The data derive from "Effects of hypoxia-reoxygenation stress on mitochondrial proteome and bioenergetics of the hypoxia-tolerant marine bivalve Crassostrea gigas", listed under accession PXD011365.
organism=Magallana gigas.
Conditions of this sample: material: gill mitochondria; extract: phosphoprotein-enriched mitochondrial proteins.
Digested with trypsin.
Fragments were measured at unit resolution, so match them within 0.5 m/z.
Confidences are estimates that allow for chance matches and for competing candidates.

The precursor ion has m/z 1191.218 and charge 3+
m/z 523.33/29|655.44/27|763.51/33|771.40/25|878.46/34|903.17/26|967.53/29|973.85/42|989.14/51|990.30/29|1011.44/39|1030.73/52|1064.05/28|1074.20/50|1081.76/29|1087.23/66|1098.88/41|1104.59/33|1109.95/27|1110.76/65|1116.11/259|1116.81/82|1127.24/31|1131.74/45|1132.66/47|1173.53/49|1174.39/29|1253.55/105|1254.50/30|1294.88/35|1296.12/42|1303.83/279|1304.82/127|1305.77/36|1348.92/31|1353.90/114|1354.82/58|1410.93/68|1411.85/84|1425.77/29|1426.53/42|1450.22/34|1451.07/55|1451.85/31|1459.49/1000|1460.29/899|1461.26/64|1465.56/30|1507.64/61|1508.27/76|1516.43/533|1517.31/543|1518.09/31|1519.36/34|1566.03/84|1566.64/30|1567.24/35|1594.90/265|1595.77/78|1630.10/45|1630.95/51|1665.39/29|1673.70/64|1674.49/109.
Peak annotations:
y6+: 763.51
y7+: 878.46
y11+: 1426.53
y16++: 989.14
y19++: 1131.74
y22++: 1303.83
y25++: 1459.49
y26++: 1516.43
y27++: 1566.03
y30+++: 1116.11
b7+: 655.44
b14+: 1425.77
y13-NH3+: 1674.49
b6-H2O+: 523.33
Proposed peptide: LLSAGVNPDVTNEDGLTALHQC[Carbamidomethyl]C[Carbamidomethyl]IDDNEEMLK
Confidence: 90%
Close rivals: nothing close
Chemical formula: C147H239N41O56S3; Share of listed intensity explained: 39%; Backbone bonds with an ion: 11 of 31; Residues the ladder does not order: S3-G5, P8-V10, T11-E13, G15-L16, T17-Q21, C22-D25, N27-K32